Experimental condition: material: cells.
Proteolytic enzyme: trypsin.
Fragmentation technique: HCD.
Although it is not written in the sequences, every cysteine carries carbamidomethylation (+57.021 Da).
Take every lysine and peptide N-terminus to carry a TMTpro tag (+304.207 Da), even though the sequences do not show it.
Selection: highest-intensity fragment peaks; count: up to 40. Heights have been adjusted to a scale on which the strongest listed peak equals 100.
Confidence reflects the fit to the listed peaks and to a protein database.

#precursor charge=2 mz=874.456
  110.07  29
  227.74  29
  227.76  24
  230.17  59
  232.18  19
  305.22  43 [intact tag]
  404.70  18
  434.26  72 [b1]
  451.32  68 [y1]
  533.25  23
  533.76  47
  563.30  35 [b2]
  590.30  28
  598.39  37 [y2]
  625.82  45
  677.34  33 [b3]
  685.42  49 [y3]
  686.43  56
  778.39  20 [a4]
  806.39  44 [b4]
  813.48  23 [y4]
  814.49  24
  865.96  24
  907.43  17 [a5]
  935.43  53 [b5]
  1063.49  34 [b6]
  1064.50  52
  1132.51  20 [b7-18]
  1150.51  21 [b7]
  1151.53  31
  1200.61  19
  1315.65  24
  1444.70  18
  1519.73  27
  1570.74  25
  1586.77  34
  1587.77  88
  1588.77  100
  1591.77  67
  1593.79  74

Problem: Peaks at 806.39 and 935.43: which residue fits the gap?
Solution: The spacing of 129.04 matches glutamate (E), whose residue mass is 129.04.

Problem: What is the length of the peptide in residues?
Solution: Residue count: 9.

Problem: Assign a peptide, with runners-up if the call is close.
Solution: EENEEQSFK, probability 99%

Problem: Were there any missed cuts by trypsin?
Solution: No missed sites.

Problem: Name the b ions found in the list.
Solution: b1, b2, b3, b4, b5, b6 and b7.

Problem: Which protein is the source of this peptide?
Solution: Kinesin-like protein KIF13B (KIF13B, Q9NQT8), residues 137 to 145.